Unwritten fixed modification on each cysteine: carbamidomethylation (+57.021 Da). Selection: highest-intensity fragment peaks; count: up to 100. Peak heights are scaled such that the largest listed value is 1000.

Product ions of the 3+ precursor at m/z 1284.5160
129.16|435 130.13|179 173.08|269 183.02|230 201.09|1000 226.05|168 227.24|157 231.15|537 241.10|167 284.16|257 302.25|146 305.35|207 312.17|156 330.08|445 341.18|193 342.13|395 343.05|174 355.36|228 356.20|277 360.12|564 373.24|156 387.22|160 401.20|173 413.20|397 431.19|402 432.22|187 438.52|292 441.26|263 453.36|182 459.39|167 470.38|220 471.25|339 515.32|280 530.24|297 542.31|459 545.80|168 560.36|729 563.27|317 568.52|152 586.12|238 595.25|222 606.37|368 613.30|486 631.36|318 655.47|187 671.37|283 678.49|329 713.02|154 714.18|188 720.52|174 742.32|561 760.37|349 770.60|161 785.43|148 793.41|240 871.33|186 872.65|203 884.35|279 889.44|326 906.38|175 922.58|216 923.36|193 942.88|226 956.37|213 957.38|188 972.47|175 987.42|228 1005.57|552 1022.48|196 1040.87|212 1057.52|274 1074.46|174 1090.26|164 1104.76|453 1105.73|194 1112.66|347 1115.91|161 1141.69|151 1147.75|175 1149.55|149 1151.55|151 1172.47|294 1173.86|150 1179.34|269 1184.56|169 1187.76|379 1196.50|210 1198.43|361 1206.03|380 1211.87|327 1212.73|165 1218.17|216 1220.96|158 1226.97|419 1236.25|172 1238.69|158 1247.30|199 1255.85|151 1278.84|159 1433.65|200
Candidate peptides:
* AETEEAEEPEEDGEEHVCVSASKHS(+79.97)PTEDEESAK: probable
* AETEEAEEPEEDGEEHVCVSASKHSPT(+79.97)EDEESAK: outside chance
Elemental formula: C151H232N41O73PS; Error: +2.6 ppm; Explained intensity: 40%; Protein: Microtubule-associated protein 1B (MAP1B, P46821); Position in protein: 946-979; Protein's organism: Homo sapiens; Neutral mass: 3850.526 Da; Order not fixed by the main ion series: A1-E2, E10-D12, G13-H16, V17-K23, P26-E28, S32-K34
Fragment matches (first sequence):
b_2	201.09
b_5	560.36
b_7-H2O	742.32
y_9	1005.57
b_6-H2O	613.30
b_5-H2O	542.31
y_1-H2O	129.16
b_4	431.19
b_4-H2O	413.20
y_11-H3PO4²⁺	606.37
b_7	760.37
y_6	678.49
b_8	889.44
b_6	631.36
y_5	563.27
y_10	1172.47
a_2	173.08
b_3-H2O	284.16
y_9-H2O	987.42
y_17-H3PO4²⁺	922.58
y_25³⁺ or b_17²⁺	956.37
y_3	305.35
y_25²⁺	1433.65
y_22²⁺	1247.30
y_11²⁺	655.47
b_8-H2O	871.33
b_16²⁺	906.38
y_10-H3PO4	1074.46
y_31³⁺	1184.56
precursor-H2O³⁺	1278.84
y_23-H3PO4²⁺	1255.85
b_3	302.25

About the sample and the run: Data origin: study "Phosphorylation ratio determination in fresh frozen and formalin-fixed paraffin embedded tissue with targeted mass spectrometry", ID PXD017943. The sample analysed here came from Homo sapiens. The sample: material: formalin-fixed paraffin-embedded brain tissue; clinical group: glioblastoma multiforme. What were the spectra measured on? Orbitrap Fusion Lumos. Fragments were measured at unit resolution, so match them within 0.5 m/z.